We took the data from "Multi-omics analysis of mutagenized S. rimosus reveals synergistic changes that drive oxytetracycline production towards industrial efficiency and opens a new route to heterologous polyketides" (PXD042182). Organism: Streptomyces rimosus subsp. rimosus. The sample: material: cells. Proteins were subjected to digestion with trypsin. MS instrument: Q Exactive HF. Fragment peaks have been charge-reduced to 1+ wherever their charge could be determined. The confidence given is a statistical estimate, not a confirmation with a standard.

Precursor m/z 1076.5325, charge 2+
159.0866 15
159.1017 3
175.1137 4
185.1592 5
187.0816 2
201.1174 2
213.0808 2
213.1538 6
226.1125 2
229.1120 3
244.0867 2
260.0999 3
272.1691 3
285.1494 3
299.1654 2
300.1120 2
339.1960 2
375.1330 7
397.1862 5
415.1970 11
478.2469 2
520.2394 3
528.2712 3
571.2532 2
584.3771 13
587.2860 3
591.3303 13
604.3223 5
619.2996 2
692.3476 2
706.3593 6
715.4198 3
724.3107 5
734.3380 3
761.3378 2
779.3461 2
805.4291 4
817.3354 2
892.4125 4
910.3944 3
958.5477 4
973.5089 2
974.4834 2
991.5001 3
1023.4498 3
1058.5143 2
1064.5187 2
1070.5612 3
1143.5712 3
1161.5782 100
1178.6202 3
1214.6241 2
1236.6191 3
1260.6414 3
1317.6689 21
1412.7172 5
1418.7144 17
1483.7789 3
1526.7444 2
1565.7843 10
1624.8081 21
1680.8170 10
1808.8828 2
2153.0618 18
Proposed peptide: VIMQDFTGVPC(cam)VVDLATMR
Chance of being right: 0.99
Other candidates: none
PTMs: carbamidomethylation on C11; Calculated monoisotopic mass: 2151.0527 Da; Bonds covered: 12 of 18; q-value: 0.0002; Source protein: Aconitate hydratase (acnA, A0ABY3YWV9); Residues: 81-99; Order taken from the database: V1-M3, C11-V12, A16-R19
Fragment ions:
375.1330  MQD internal
478.2469  y4+
571.2532  PC(cam)VVD internal
587.2860  b5+
591.3303  y5+
706.3593  y6+
805.4291  y7+
892.4125  b8+
974.4834  b9-NH3+
991.5001  b9+
1064.5187  y9+
1143.5712  y10-H2O+
1161.5782  y10+
1260.6414  y11+
1317.6689  y12+
1418.7144  y13+
1565.7843  y14+
1680.8170  y15+
1808.8828  y16+